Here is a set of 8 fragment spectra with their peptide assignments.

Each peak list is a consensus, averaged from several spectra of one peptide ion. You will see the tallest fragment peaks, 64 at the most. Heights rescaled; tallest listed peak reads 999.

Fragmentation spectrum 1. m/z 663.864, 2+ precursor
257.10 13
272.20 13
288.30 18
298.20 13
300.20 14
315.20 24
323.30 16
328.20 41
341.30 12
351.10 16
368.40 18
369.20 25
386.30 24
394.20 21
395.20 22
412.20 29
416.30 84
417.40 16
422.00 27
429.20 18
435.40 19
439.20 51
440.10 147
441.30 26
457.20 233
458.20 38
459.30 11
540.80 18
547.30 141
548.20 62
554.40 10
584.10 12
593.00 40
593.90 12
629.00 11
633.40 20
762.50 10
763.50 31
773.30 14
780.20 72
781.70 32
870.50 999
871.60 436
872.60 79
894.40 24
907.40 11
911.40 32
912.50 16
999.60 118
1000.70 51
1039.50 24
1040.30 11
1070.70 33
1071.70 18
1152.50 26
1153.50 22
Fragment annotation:
- 416.30: y_3
- 547.30: y_4
- 870.50: y_7
- 999.60: y_8
- 1070.70: y_9
- 593.00: y_10 2+
- 328.20: b_4
- 457.20: b_5
- 911.40: b_9
- 1039.50: b_10
- 1152.50: b_11
- 439.20: b_5-H2O
- 440.10: b_5-NH3
- 763.50: b_8-NH3
- 894.40: b_9-NH3
- 417.40: y_3 iso1
- 441.30: b_5-NH3 iso1
- 458.20: b_5 iso1
- 548.20: y_4 iso1
- 871.60: y_7 iso1
- 912.50: b_9 iso1
- 1000.70: y_8 iso1
- 1040.30: b_10 iso1
- 1071.70: y_9 iso1
- 1153.50: b_11 iso1
Call: AANAEPLLMQIR - 0.99
Modifications: none; Matched intensity: 81%; Backbone bonds with an ion: 8 of 11; Taxon: Escherichia coli; Order taken from the database: P6-L8

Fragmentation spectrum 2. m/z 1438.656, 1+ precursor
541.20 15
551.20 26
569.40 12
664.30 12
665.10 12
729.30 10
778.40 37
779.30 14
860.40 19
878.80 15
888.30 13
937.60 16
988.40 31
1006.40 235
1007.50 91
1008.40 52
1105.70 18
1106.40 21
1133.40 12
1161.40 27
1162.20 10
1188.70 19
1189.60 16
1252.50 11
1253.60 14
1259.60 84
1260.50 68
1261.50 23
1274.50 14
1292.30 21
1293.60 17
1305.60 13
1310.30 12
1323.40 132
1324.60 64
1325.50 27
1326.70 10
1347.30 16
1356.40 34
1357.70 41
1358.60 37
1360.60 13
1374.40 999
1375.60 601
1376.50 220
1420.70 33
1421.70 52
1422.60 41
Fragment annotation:
- 778.40: y_7
- 1006.40: y_9
- 1323.40: y_12
- 1161.40: b_11
- 779.30: y_7 iso1
- 1007.50: y_9 iso1
- 1324.60: y_12 iso1
Call: DAM[Oxidation]VPMGGLLC[Carbamidomethyl]MK - 0.90
Modifications: oxidation on M3 and carbamidomethylation on C11; Matched intensity: 18%; Backbone bonds with an ion: 4 of 12; Taxon: Escherichia coli; Order taken from the database: A2-V4, P5-M6, G7-C11, M12-K13

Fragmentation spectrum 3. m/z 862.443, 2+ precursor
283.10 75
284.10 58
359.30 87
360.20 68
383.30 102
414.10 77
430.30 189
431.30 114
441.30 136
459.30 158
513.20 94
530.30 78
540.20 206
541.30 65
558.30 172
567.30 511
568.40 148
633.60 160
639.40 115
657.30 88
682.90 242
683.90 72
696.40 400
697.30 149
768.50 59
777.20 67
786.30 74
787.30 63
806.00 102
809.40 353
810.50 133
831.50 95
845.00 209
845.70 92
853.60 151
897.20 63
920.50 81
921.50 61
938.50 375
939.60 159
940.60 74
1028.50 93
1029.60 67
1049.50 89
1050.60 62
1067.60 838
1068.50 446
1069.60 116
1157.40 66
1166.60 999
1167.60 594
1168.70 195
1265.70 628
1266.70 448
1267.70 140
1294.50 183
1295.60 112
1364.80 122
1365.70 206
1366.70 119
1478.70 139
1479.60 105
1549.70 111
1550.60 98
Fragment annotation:
- 359.30: y_3
- 430.30: y_4
- 567.30: y_5
- 696.40: y_6
- 809.40: y_7
- 938.50: y_8
- 1067.60: y_9
- 1166.60: y_10
- 1265.70: y_11
- 633.60: y_11 2+
- 1364.80: y_12
- 682.90: y_12 2+
- 777.20: y_14 2+
- 360.20: b_5
- 459.30: b_6
- 558.30: b_7
- 657.30: b_8
- 786.30: b_9
- 1028.50: b_11
- 1294.50: b_13
- 1365.70: b_14
- 1478.70: b_15
- 1549.70: b_16
- 920.50: y_8-H2O
- 1049.50: y_9-H2O
- 441.30: b_6-H2O
- 540.20: b_7-H2O
- 639.40: b_8-H2O
- 530.30: a_7
- 853.60: prec-H2O 2+
- 568.40: y_5 iso1
- 697.30: y_6 iso1
- 810.50: y_7 iso1
- 939.60: y_8 iso1
- 1029.60: b_11 iso1
- 1068.50: y_9 iso1
- 1167.60: y_10 iso1
- 1266.70: y_11 iso1
- 1295.60: b_13 iso1
- 1366.70: b_14 iso1
- 1479.60: b_15 iso1
- 1550.60: b_16 iso1
Call: GGGGMVVVEELEHALAR - 0.99
Modifications: none; Matched intensity: 83%; Backbone bonds with an ion: 13 of 16; Taxon: Escherichia coli; Order taken from the database: G4-M5

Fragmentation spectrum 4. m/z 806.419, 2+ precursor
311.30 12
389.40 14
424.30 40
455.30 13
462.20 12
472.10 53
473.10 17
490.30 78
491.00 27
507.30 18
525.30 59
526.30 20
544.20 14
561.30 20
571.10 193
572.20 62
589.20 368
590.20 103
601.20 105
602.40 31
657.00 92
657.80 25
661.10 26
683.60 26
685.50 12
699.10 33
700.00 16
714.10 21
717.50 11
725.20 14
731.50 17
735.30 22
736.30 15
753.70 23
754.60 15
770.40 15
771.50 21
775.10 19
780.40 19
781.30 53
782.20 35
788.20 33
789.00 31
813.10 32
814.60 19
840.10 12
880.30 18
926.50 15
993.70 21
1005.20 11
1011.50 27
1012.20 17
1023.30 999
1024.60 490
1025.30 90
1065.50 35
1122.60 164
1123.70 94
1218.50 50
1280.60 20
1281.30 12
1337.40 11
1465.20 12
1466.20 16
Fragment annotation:
- 601.20: y_5
- 1023.30: y_9
- 1122.60: y_10
- 1280.60: y_12
- 490.30: b_5
- 589.20: b_6
- 1011.50: b_10
- 699.10: y_6-NH3
- 472.10: b_5-H2O
- 571.10: b_6-H2O
- 781.30: b_8-H2O
- 561.30: a_6
- 473.10: b_5-H2O iso1
- 572.20: b_6-H2O iso1
- 590.20: b_6 iso1
- 700.00: y_6-NH3 iso1
- 1123.70: y_10 iso1
Call: ALM[Oxidation]SAVPIPDPDLEK - 0.99
Modifications: oxidation on M3; Matched intensity: 60%; Backbone bonds with an ion: 4 of 14; Taxon: Escherichia coli; Order taken from the database: A1-M3, S4-A5, P7-D10, P11-K15

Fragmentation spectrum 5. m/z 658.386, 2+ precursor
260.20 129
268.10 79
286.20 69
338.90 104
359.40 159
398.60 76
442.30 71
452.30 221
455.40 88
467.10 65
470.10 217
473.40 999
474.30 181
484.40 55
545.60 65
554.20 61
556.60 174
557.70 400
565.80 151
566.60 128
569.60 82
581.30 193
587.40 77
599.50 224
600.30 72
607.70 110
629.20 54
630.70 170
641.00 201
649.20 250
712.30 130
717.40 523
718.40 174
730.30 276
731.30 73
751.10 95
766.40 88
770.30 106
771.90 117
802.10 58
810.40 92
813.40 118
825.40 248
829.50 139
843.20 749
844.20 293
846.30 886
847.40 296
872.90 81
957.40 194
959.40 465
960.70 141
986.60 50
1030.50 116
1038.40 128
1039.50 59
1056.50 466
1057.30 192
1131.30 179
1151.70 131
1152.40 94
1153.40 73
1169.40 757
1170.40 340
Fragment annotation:
- 260.20: y_2
- 473.40: y_4
- 717.40: y_6
- 846.30: y_7
- 959.40: y_8
- 1030.50: y_9
- 1131.30: y_10
- 286.20: b_3
- 470.10: b_5
- 730.30: b_7
- 843.20: b_8
- 957.40: b_9
- 1056.50: b_10
- 1169.40: b_11
- 268.10: b_3-H2O
- 452.30: b_5-H2O
- 581.30: b_6-H2O
- 712.30: b_7-H2O
- 825.40: b_8-H2O
- 1038.40: b_10-H2O
- 442.30: a_5
- 359.40: y_6 2+ or y_3
- 649.20: prec-H2O 2+
- 474.30: y_4 iso1
- 718.40: y_6 iso1
- 731.30: b_7 iso1
- 844.20: b_8 iso1
- 847.40: y_7 iso1
- 1057.30: b_10 iso1
- 1170.40: b_11 iso1
Call: ALTALEMINVLK - 0.99
Modifications: none; Matched intensity: 70%; Backbone bonds with an ion: 10 of 11; Taxon: Escherichia coli; Order taken from the database: A1-L2

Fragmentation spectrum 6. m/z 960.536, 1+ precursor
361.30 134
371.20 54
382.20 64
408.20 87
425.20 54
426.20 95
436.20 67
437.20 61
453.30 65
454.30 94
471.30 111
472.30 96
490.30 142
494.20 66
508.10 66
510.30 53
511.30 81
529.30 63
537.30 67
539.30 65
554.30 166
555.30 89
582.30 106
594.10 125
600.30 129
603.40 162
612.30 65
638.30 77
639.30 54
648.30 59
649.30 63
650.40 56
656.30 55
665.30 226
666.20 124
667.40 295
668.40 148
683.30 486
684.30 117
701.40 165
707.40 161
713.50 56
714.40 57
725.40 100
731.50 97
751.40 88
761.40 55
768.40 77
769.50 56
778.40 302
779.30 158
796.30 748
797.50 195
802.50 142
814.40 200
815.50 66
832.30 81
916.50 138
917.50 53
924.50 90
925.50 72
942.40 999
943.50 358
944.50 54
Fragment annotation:
- 361.30: y_3
- 490.30: y_4
- 603.40: y_5
- 731.50: y_6
- 802.50: y_7
- 471.30: b_5
- 600.30: b_6
- 701.40: b_7
- 814.40: b_8
- 453.30: b_5-H2O
- 582.30: b_6-H2O
- 683.30: b_7-H2O
- 796.30: b_8-H2O
- 684.30: b_7-H2O iso1
- 815.50: b_8 iso1
Call: ASAQLETIK - 0.99
Modifications: none; Matched intensity: 33%; Backbone bonds with an ion: 7 of 8; Taxon: Escherichia coli; Order taken from the database: A1-S2

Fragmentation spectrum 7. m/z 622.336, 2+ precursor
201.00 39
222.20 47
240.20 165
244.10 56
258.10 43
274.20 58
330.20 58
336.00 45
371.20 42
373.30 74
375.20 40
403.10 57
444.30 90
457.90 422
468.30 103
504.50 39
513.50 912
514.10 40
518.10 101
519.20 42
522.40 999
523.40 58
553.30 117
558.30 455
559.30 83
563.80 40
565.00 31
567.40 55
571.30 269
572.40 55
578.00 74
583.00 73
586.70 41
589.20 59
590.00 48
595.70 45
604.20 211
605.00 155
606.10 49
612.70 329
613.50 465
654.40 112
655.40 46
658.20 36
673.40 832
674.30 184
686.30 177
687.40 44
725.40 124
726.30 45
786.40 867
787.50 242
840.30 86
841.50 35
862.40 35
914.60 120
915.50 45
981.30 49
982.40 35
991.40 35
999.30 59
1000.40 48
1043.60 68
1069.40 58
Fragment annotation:
- 274.20: y_2
- 373.30: y_3
- 444.30: y_4
- 558.30: y_5
- 673.40: y_6
- 786.40: y_7
- 914.60: y_8
- 457.90: y_8 2+
- 1043.60: y_9
- 522.40: y_9 2+
- 201.00: b_2
- 330.20: b_3
- 571.30: b_5
- 686.30: b_6
- 1069.40: b_10
- 513.50: y_9-H2O 2+
- 553.30: b_5-H2O
- 613.50: prec-H2O 2+
- 559.30: y_5 iso1
- 572.40: b_5 iso1
- 674.30: y_6 iso1
- 687.40: b_6 iso1
- 787.50: y_7 iso1
- 915.50: y_8 iso1
Call: AEEKIDNAVVR - 0.99
Modifications: none; Matched intensity: 70%; Backbone bonds with an ion: 9 of 10; Taxon: Escherichia coli; Order taken from the database: A1-E2

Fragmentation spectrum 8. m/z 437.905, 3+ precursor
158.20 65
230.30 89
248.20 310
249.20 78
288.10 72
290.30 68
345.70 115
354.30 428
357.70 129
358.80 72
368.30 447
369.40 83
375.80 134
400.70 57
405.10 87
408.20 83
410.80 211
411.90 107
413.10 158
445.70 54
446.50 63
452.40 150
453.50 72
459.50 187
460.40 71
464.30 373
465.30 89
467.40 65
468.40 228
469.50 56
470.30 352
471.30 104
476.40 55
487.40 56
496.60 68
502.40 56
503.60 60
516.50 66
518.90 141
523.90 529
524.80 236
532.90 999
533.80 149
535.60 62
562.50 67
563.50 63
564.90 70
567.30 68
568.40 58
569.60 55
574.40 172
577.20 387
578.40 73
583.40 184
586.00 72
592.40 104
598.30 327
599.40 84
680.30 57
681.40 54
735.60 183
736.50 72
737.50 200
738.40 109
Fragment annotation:
- 248.20: y_2
- 464.30: y_4
- 577.20: y_5
- 357.70: y_6 2+
- 470.30: b_4
- 598.30: b_5
- 368.30: b_6 2+
- 468.40: b_8 2+
- 532.90: b_9 2+
- 583.40: b_10 2+
- 459.50: b_8-H2O 2+
- 523.90: b_9-H2O 2+
- 574.40: b_10-H2O 2+
- 465.30: y_4 iso1
- 471.30: b_4 iso1
- 599.40: b_5 iso1
Call: ARIEQHLSETK - 0.99
Modifications: none; Matched intensity: 51%; Backbone bonds with an ion: 7 of 10; Taxon: Escherichia coli; Order taken from the database: A1-E4

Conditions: The sample was prepared from Escherichia coli. Fragmentation | CID. Fragments were measured at unit resolution, so match them within 0.5 m/z.